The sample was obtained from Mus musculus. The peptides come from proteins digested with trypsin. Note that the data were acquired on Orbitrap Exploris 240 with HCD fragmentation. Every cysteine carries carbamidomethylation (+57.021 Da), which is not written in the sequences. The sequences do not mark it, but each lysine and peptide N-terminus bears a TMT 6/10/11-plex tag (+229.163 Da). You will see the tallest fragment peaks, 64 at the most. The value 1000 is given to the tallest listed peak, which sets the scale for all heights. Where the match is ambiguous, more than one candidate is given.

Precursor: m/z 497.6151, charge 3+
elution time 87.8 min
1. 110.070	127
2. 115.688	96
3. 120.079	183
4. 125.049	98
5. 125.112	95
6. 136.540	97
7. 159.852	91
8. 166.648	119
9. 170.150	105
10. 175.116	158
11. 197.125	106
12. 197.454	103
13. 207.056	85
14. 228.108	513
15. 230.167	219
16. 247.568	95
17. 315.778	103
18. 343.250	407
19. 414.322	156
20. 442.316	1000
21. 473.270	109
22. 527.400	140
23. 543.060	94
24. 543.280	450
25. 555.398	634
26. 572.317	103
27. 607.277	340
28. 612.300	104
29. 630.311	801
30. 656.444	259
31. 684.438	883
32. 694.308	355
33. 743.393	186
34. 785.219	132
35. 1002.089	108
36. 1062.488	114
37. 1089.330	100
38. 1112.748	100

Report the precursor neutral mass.
Neutral mass: 1489.823 Da; formula: (m/z − 1.00728) × 3.

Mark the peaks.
{"175.116": "y1 +R", "607.277": "y5", "694.308": "y6 +S", "343.250": "b1 +L", "442.316": "b2 +V", "555.398": "b3 +L", "684.438": "b4 +E", "543.280": "y5-64", "630.311": "y6-64", "743.393": "y7-64", "414.322": "a2", "527.400": "a3", "656.444": "a4", "230.167": "intact tag"}

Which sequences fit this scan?
LVLELSGEM[+15.9949]VR
Confidence: 99%

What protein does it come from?
NADH dehydrogenase [ubiquinone] iron-sulfur protein 2, mitochondrial (Ndufs2, Q91WD5), residues 97 to 107.